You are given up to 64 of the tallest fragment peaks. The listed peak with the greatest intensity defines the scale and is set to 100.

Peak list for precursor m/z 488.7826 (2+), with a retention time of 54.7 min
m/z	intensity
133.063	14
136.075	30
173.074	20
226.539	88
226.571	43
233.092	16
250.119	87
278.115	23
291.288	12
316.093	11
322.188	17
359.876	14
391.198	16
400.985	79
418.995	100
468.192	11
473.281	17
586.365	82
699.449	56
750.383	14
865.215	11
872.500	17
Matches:
- NYILALNR	moderate
Ions assigned: 473.281: y4; 586.365: y5; 699.449: y6; 278.115: b2; 391.198: b3; 250.119: a2; 136.075: immonium Y

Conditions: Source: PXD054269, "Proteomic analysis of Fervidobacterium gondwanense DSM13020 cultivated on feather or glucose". Taxonomy: Fervidobacterium gondwanense DSM 13020. Protein cleavage by trypsin. Data were collected on Orbitrap Exploris 480.